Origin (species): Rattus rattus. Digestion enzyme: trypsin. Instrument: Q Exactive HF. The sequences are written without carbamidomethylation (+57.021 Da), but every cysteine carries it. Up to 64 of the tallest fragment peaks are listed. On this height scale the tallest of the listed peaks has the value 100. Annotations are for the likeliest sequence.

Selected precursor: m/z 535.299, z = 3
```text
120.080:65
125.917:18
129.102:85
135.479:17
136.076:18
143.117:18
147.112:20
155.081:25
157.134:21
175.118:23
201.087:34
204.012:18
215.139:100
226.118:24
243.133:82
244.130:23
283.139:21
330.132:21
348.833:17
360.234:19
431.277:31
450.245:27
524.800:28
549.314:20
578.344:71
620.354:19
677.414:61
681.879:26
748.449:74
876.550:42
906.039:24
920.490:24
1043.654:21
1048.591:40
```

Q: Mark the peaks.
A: 147.112 is y1 +K | 360.234 is y3 +GR | 431.277 is y4 +A | 578.344 is y5 +F | 677.414 is y6 +V | 748.449 is y7 +A | 876.550 is y8 +K | 1048.591 is y10 +GD | 524.800 is y10++ | 243.133 is b2 +IE | 129.102 is y1-H2O | 215.139 is a2 | 201.087 is internal EA | 244.130 is internal DK | 330.132 is internal EEA | 120.080 is immonium F

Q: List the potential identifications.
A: IEEALGDKAVFAGRK 0.99

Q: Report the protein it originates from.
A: Beta-enolase (Eno3, P15429, Rattus norvegicus), residues 413 to 427.

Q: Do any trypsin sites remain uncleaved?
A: 2 in total, after K8 and R14.

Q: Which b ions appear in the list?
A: b2.

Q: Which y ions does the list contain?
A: y1, y3, y4, y5, y6, y7, y8 and y10.